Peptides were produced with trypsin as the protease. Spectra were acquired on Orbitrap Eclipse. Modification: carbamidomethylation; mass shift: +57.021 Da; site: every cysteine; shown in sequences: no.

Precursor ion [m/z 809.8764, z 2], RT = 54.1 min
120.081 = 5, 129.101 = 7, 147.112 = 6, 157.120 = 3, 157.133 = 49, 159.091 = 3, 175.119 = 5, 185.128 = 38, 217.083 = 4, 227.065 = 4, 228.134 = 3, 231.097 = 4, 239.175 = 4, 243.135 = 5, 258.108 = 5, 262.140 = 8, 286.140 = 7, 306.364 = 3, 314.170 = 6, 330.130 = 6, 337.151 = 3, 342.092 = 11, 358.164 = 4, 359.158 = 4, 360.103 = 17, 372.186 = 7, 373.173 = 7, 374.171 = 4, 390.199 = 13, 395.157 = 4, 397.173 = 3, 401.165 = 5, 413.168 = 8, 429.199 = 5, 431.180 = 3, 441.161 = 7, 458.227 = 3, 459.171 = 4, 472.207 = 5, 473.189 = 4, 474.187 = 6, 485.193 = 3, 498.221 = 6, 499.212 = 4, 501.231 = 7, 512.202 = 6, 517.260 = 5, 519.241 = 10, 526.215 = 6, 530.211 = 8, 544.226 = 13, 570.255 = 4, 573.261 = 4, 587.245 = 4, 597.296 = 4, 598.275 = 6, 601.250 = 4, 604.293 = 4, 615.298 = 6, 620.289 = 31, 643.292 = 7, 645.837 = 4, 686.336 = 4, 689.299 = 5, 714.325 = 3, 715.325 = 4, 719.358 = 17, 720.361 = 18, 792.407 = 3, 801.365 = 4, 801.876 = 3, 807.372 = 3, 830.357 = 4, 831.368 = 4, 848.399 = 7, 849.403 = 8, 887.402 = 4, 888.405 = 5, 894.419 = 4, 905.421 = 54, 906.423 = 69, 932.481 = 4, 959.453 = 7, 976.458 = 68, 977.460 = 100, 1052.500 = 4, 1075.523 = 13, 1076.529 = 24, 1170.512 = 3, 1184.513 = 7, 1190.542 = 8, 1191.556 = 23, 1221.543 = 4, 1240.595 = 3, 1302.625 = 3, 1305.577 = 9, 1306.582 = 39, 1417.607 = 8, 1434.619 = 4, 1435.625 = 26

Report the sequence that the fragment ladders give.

Precursor (2+) at m/z 809.8764: neutral mass 1617.738 Da.

y ladder, starting at 19.018 for water plus a proton, read from the C-terminus:
y1 147.112: +128.094 = K
y2 262.140: +115.028 = D
y3 390.199: +128.059 = Q
y4 519.241: +129.042 = E
y5 620.289: +101.048 = T
y6 719.358: +99.069 = V
y7 848.399: +129.041 = E
y8 905.421: +57.022 = G
y9 976.458: +71.037 = A
y10 1075.523: +99.065 = V
y11 1190.542: +115.019 = D
y12 1305.577: +115.035 = D
y13 1434.619: +129.042 = E
MH+ - last y ion: 184.13 = a gap that may be A + L/I (this step gives no order)

b series, N-terminal residue first, counted from a proton (1.007):
b2 185.128: +184.121 = a gap that may be A + L/I (this step gives no order)
b3 314.170: +129.042 = E
b4 429.199: +115.029 = D
b5 544.226: +115.027 = D
b6 643.292: +99.066 = V
b7 714.325: +71.033 = A

Combined: <gap 184.121>EDDVAGEVTEQDK. These steps give only the mass of each gap.

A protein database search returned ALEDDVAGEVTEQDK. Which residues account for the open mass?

Gap 184.121 -> AL (184.121)
Its calculated mass is 1617.737 Da, and the precursor gives 1617.738.

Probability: 99%
Peak assignments: y(1)-H2O (129.101); y(1) (147.112); a(2) (157.133); b(2) (185.128); int(VAG) (228.134); int(TE) (231.097); int(LE) (243.135); int(EQ) (258.108); y(2) (262.140); int(DVA) (286.140); b(3) (314.170); int(DDV) (330.130); int(EDD-H2O) (342.092); int(LED) (358.164); int(TEQ) (359.158); int(EDD) (360.103); y(3)-H2O (372.186); y(3)-NH3 (373.173); y(3) (390.199); int(DDVA) (401.165); b(4) (429.199); int(VTEQ) (458.227); int(EDDV) (459.171); int(LEDD) (473.189); y(4)-H2O (501.231); y(4) (519.241); b(5)-H2O (526.215); b(5) (544.226); a(6) (615.298); y(5) (620.289); b(6) (643.292); a(7) (686.336); b(7) (714.325); y(6) (719.358); precursor-NH3++ (801.365); y(7)-NH3 (831.368); y(7) (848.399); y(8)-H2O (887.402); y(8) (905.421); y(9) (976.458); y(10) (1075.523); y(11) (1190.542); y(12) (1305.577); y(13)-NH3 (1417.607); y(13) (1434.619)